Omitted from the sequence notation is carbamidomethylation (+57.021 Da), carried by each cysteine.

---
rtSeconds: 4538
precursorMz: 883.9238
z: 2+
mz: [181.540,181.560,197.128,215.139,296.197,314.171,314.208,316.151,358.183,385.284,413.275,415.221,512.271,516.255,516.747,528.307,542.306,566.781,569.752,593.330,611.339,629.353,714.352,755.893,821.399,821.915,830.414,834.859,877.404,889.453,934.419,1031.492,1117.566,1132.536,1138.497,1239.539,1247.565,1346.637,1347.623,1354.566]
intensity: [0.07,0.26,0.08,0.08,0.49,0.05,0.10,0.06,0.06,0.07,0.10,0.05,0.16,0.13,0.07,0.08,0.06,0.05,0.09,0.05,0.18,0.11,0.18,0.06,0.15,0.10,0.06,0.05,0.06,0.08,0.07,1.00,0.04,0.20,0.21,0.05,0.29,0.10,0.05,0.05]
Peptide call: LTVVDTP(ox)GYGDAINCR
ID confidence: 0.35
Peak labels:
| m/z | ion |
|---|---|
| 197.128 | b2-H2O |
| 215.139 | b2 |
| 296.197 | b3-H2O |
| 314.171 | VVD internal |
| 314.208 | b3 |
| 316.151 | VDT internal |
| 385.284 | a4 |
| 413.275 | b4 |
| 415.221 | TVVD internal |
| 528.307 | b5 |
| 569.752 | y10^2 |
| 611.339 | b6-H2O |
| 629.353 | b6 |
| 1138.497 | y10 |
| 1239.539 | y11 |
| 1354.566 | y12 |

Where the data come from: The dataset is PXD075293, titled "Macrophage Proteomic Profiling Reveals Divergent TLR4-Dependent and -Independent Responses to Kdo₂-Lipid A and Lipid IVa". Sample origin: Mus musculus. Sample details: strain: immortalized bone-marrow-derived macrophages (iBMDM); material: cells; genotype: wild type; treatment: Pam3CSK4 priming then transfected Kdo2-lipid A (double stimulation); time: 6 h priming then 24 h transfection. Enzyme: trypsin. Fragment spectra were generated by HCD and measured on LTQ Orbitrap Elite.